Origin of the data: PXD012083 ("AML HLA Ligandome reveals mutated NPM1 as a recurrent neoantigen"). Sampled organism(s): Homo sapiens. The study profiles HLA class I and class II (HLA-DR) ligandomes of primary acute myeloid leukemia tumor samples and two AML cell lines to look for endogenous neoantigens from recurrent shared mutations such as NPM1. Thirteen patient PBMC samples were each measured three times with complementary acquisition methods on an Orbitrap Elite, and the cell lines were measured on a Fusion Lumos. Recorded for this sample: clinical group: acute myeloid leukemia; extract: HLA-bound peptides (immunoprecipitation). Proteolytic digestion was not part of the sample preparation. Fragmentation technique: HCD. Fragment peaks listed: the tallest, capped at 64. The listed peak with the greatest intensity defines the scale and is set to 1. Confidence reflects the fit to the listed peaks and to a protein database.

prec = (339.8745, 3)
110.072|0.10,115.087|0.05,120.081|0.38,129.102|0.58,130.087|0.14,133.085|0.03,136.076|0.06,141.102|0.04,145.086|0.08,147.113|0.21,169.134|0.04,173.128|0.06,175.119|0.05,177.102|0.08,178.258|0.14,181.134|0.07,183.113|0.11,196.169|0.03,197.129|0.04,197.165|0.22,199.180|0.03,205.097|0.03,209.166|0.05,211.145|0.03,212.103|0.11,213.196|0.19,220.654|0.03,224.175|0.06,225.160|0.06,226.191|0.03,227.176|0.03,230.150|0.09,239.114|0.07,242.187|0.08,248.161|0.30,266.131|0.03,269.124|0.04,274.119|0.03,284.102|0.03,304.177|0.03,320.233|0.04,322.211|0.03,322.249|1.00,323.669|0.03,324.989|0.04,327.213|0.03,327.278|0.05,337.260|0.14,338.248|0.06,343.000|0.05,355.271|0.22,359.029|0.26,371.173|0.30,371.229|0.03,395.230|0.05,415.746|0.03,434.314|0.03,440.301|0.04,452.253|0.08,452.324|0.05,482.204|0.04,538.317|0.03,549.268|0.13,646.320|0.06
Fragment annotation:
| m/z | ion |
|---|---|
| 120.08 | immonium F |
| 129.10 | y1-H2O |
| 130.09 | y1-NH3 |
| 147.11 | y1 |
| 169.13 | b3-H2O²⁺ |
| 224.18 | b2-H2O |
| 225.16 | b2-NH3 |
| 230.15 | y2-H2O |
| 242.19 | b2 |
| 248.16 | y2 |
| 269.12 | internal-PNG |
| 327.28 | a3 |
| 337.26 | b3-H2O |
| 338.25 | b3-NH3 |
| 355.27 | b3 |
| 395.23 | y3 |
| 434.31 | b4-H2O |
| 452.25 | y4 |
| 452.32 | b4 |
| 549.27 | y5-NH3 |
| 646.32 | y6-NH3 |
Shortlist:
#1 KLLPNGFTK | secure, 99%
Mods: none
Error: -0.2 ppm
Intensity explained: 43%
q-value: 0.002
Protein: Box C/D snoRNA protein 1 (ZNHIT6, Q9NWK9)
Protein positions: 321-329
Species: Homo sapiens
Observed mass: 1016.602 Da
Order not shown by the fragments: K1-L2